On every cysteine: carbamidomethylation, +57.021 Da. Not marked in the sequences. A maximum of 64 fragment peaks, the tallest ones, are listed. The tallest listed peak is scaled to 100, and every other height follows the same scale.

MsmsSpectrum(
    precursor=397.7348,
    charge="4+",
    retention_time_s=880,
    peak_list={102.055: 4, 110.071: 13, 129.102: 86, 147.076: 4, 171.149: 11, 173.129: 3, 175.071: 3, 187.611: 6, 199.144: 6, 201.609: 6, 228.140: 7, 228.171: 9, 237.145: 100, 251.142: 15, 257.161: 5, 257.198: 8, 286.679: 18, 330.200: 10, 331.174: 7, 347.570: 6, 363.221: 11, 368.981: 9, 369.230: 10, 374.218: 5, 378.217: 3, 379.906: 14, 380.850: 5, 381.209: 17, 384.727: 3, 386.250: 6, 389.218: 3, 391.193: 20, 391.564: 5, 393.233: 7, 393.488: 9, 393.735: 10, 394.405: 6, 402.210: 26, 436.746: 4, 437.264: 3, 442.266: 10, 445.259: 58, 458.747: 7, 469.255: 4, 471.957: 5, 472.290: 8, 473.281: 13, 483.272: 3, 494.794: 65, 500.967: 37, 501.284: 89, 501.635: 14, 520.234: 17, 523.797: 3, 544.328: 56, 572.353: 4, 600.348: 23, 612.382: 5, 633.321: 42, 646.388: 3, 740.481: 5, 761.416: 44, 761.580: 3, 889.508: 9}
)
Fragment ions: [(391.193, "y3 +TRD"), (520.234, "y4 +E"), (633.321, "y5 +I"), (761.416, "y6 +K"), (381.209, "y6++"), (889.508, "y7 +K"), (445.259, "y7++"), (494.794, "y8++ +V"), (330.200, "y8+++"), (544.328, "y9++ +V"), (363.221, "y9+++"), (471.957, "y12+++ +RAV"), (500.967, "y13+++ +S"), (175.071, "b2 +SS"), (331.174, "b3 +R"), (402.210, "b4 +A"), (201.609, "b4++"), (251.142, "b5++ +V"), (600.348, "b6 +V"), (436.746, "y7-NH3++"), (483.272, "b5-H2O"), (147.076, "a2"), (374.218, "a4"), (572.353, "a6"), (393.233, "parent-H2O++++"), (171.149, "internal VV-CO"), (199.144, "internal VV"), (228.171, "internal VK"), (257.198, "internal KK"), (102.055, "immonium E"), (472.290, "y12+++ isotope")]
Assignment: SSRAVVVKKIETRD [99%]
PTMs: none | Mass error: -0.2 ppm | Explained intensity: 53% | Cleavages seen: 11 of 13 | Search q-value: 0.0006 | Species: Homo sapiens | Precursor neutral mass: 1586.910 Da | Order not shown by the fragments: T12-D14

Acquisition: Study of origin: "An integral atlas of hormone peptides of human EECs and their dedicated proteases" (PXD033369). Species sampled: Homo sapiens. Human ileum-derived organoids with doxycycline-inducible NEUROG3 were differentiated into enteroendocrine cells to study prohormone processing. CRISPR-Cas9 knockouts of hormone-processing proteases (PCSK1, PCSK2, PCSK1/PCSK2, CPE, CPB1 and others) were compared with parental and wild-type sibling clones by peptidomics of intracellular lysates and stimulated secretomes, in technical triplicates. These are peptides measured without any protease digest. Measured on Orbitrap Exploris 480.